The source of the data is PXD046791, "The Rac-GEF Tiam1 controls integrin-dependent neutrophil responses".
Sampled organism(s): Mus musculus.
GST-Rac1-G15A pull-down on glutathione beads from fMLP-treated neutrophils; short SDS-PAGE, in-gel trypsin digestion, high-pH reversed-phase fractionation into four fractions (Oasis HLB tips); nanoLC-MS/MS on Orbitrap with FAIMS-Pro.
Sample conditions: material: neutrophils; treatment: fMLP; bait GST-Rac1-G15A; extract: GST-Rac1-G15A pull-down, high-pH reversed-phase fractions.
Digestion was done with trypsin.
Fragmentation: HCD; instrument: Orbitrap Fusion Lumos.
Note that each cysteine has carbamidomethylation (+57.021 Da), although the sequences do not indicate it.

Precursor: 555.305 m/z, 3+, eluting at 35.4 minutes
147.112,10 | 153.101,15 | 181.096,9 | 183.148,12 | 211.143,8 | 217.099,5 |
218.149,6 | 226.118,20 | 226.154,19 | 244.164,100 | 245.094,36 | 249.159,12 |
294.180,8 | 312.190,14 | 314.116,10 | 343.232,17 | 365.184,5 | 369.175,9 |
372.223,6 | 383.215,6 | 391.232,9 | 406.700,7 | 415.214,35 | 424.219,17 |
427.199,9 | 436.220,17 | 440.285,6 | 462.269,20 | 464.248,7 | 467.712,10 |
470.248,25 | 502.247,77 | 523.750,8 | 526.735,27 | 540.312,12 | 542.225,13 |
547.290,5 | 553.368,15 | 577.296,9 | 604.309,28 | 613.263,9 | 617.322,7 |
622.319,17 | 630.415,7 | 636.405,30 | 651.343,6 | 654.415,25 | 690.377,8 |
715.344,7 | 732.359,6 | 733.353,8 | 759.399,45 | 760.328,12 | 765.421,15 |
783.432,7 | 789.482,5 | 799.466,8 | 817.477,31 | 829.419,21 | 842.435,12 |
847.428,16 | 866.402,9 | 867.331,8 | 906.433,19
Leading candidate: KLTPITYPQGLAM[+31.9898]AK, probability 85%; alternatively another sequence or form, probability 15%
Mods: dioxidation on M13
Elemental formula: C75H126N18O22S
Monoisotopic mass: 1662.9015 Da
Intensity explained: 27%
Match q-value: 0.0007
Taxon: Mus musculus
Residues the ladder does not order: K1-T3, P8-Q9, G10-M13
Fragment assignments: 759.399 [b14(2+)] | 817.477 [b7] | 636.405 [b6-H2O] | 654.415 [b6] | 343.232 [b3] | 424.219 [y8(2+)] | 622.319 [y6] | 847.428 [y8] | 553.368 [b5] | 312.190 [int LTP] | 147.112 [y1] | 799.466 [b7-H2O] | 733.353 [y7-NH3] | 294.180 [int LTP-H2O] | 218.149 [y2] | 440.285 [b4] | 789.482 [a7]